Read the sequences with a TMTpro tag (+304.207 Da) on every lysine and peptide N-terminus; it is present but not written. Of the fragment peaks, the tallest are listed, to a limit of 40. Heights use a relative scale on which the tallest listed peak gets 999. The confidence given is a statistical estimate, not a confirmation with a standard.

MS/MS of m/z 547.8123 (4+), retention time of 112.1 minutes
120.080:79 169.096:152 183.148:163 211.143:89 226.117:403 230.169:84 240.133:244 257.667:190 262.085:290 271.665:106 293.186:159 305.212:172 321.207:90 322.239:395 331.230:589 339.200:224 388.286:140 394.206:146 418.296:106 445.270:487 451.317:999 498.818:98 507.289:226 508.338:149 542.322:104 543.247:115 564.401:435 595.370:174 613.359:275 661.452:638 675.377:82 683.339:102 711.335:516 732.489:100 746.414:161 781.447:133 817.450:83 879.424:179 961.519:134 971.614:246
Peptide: AS[Phospho]PAPAPQIPAAAPLK
Certainty: 98%
Other candidates: none
Mods: phosphorylation on S2 | Share of listed intensity explained: 73% | Bond coverage: 8 of 15 | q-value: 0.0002
Peaks accounted for:
120.080 79 unknown
169.096 152 PA internal
183.148 163 IP-28 internal
211.143 89 IP internal
226.117 403 PQ internal
230.169 84 unknown
240.133 244 APA internal
257.667 190 unknown
262.085 290 unknown
271.665 106 unknown
293.186 159 unknown
305.212 172 tag ion
321.207 90 unknown
322.239 395 unknown
331.230 589 y3(2+)
339.200 224 PQI internal
388.286 140 unknown
394.206 146 PAPQ internal
418.296 106 unknown
445.270 487 b2-98
451.317 999 y1
498.818 98 unknown
507.289 226 PAPQI internal
508.338 149 unknown
542.322 104 b3-98
543.247 115 b2
564.401 435 y2
595.370 174 unknown
613.359 275 b4-98
661.452 638 y3
675.377 82 unknown
683.339 102 a4
711.335 516 b4
732.489 100 y4
746.414 161 unknown
781.447 133 b6-98
817.450 83 unknown
879.424 179 b6
961.519 134 unknown
971.614 246 y7

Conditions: Recorded for this sample: fraction: 5. The proteins were cleaved with trypsin. Frag. method: HCD.